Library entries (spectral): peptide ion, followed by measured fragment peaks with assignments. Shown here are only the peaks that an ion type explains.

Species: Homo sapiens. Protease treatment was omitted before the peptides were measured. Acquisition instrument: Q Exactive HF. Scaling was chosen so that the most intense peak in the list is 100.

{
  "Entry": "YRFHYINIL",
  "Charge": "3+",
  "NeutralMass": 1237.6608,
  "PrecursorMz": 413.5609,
  "masses": [86.0971, 110.0717, 120.0809, 132.1019, 136.0757, 302.6528, 440.7270, 604.3009, 739.3669, 767.3577, 994.4861],
  "heights": [100, 3, 4, 22, 22, 4, 5, 28, 13, 55, 76],
  "annotation": ["imm(L/I)", "imm(H)", "imm(F)", "y1", "imm(Y)", "b4++", "b6++", "b4", "a5", "b5", "b7"]
}
Match confidence: 0.99

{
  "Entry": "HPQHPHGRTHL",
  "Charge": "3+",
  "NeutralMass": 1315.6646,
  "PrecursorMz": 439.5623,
  "masses": [110.0720, 226.1194, 235.1195, 345.1681, 363.1785, 477.7559, 482.2254, 500.2360, 583.3331, 703.3629, 720.3943, 799.4342, 817.4459, 936.4940, 954.5044, 1048.5215, 1179.6158, 1185.5740],
  "heights": [100, 6, 16, 15, 13, 7, 8, 7, 16, 11, 30, 9, 63, 10, 6, 7, 50, 6],
  "annotation": ["imm(H)", "internal-PQ", "b2", "b3-H2O", "b3", "y8++", "b4-H2O", "b4", "y5", "y6-NH3", "y6", "y7-H2O", "y7", "y8-H2O", "y8", "b9", "y10", "b10"]
}
Match confidence: 0.99